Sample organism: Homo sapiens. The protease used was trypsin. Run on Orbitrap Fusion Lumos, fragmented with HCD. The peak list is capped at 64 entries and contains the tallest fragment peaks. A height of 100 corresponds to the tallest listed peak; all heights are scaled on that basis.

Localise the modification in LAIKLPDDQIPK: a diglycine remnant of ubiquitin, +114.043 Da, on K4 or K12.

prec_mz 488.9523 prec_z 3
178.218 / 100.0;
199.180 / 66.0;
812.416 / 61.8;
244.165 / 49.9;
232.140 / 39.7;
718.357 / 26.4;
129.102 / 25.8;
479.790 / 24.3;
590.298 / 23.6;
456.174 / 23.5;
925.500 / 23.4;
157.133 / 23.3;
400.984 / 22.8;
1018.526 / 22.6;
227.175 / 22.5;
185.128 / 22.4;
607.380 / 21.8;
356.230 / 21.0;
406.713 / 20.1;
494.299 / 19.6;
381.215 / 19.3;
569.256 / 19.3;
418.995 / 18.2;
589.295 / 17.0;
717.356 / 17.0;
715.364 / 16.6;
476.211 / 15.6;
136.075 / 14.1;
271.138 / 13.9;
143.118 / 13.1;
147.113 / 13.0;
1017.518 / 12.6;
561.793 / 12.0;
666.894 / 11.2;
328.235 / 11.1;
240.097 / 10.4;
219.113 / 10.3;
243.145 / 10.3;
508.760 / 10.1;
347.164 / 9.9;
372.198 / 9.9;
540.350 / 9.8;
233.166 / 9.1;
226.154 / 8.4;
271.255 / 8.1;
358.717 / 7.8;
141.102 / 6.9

The observation of y2 at 244.165, y7 at 812.416 and y8 at 925.500 is consistent with K4 and inconsistent with K12. The site is K4, and the peptide is written LAIK(gg)LPDDQIPK.

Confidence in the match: near certain, 99%
Annotation: 147.11: y1; 244.17: y2; 715.36: y6; 812.42: y7; 406.71: y7^2+; 925.50: y8; 185.13: b2; 540.35: b4; 129.10: y1-18; 226.15: y2-18; 157.13: a2; 456.17: internal PDDQ; 569.26: internal PDDQI